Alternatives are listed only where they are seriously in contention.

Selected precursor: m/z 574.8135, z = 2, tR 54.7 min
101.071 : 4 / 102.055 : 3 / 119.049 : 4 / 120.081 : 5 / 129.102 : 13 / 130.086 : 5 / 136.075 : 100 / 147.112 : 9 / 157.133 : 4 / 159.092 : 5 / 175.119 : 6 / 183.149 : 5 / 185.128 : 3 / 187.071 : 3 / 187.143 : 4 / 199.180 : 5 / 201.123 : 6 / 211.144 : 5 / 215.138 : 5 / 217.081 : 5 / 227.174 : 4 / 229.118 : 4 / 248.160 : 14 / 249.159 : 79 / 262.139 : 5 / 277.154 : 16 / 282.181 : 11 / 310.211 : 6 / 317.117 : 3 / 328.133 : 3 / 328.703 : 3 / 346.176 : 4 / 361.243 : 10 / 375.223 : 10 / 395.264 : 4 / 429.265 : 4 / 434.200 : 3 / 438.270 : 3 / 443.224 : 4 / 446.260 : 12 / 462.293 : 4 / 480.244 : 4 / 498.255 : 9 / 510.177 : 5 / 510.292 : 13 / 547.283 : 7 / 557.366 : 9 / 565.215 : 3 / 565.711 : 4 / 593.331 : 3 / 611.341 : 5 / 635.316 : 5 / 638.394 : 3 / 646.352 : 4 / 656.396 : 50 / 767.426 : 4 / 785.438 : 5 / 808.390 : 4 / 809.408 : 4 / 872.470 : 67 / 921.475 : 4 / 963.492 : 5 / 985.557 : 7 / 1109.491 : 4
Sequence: YLSEPLALDK, probability 99%
Chemical formula: C53H85N11O17 | Intensity explained: 72% | Bonds covered: 8 of 9 | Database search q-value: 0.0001 | Organism: Vibrio cholerae
Labelled peaks:
* 147.112 = y1
* 262.139 = y2
* 375.223 = y3
* 446.260 = y4
* 656.396 = y6
* 328.703 = y6²⁺
* 785.438 = y7
* 872.470 = y8
* 985.557 = y9
* 277.154 = b2
* 129.102 = y1-H2O
* 130.086 = y1-NH3
* 767.426 = y7-H2O
* 346.176 = b3-H2O
* 249.159 = a2
* 157.133 = internal LA-CO
* 183.149 = internal PL-CO
* 185.128 = internal LA
* 201.123 = internal LS
* 211.144 = internal PL
* 217.081 = internal SE
* 229.118 = internal LD
* 282.181 = internal PLA
* 395.264 = internal PLAL
* 510.292 = internal PLALD
* 102.055 = imm. E
* 136.075 = imm. Y

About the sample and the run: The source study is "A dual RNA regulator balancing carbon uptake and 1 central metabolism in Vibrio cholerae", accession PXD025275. The analysed material came from Vibrio cholerae O1 biovar El Tor str. N16961. The sample: material: cell lysate immunoprecipitate; genotype: wild type with SPA-tagged vcdP over-expression plasmid; treatment: anti-FLAG pull-down; medium: LB; time: mid-log phase. The proteins underwent trypsin digestion. The spectra come from Q Exactive Plus, and fragmentation was by HCD.